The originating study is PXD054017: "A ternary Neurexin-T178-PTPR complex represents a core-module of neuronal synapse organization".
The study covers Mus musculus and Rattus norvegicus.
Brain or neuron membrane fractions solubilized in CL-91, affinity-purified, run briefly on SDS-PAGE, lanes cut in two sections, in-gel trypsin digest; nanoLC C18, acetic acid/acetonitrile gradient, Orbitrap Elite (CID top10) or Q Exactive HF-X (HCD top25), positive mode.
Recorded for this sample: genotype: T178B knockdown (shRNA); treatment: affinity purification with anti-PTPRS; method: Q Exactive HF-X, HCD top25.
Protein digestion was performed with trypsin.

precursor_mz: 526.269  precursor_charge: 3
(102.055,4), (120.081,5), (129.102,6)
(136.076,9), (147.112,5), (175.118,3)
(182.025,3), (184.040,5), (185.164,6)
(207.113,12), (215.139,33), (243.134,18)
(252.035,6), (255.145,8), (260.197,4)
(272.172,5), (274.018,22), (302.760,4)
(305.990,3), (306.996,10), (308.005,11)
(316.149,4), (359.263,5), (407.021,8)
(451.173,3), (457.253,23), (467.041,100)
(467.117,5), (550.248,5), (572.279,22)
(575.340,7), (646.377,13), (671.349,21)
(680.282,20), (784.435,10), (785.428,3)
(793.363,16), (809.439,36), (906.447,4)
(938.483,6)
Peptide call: AHGPDAMILVDGQPR, 0.99
Formula: C67H109N21O21S
Calculated mass: 1575.7828 Da
Explained intensity: 27%
Cleavages seen: 7 of 14
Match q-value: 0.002
Neutral mass: 1575.785 Da
Order taken from the database: A1-M7, G12-Q13
Identified fragments:
(102.055,4) (?), (120.081,5) (?), (129.102,6) (?)
(136.076,9) (?), (147.112,5) (?), (175.118,3) (y1)
(182.025,3) (?), (184.040,5) (?), (185.164,6) (?)
(207.113,12) (?), (215.139,33) (?), (243.134,18) (?)
(252.035,6) (?), (255.145,8) (y2-NH3), (260.197,4) (?)
(272.172,5) (y2), (274.018,22) (?), (302.760,4) (?)
(305.990,3) (?), (306.996,10) (?), (308.005,11) (?)
(316.149,4) (?), (359.263,5) (?), (407.021,8) (?)
(451.173,3) (?), (457.253,23) (y4), (467.041,100) (?)
(467.117,5) (?), (550.248,5) (?), (572.279,22) (y5)
(575.340,7) (?), (646.377,13) (?), (671.349,21) (y6)
(680.282,20) (b7), (784.435,10) (y7), (785.428,3) (?)
(793.363,16) (b8), (809.439,36) (?), (906.447,4) (b9)
(938.483,6) (?)
Apparently also in the isolation window: LEYATDVLK, 2+, precursor 526.29. Ions: 147.112 [y1] | 243.134 [b2] | 260.197 [y2] | 359.263 [y3] | 575.340 [y5] | 646.377 [y6] | 809.439 [y7] | 938.483 [y8]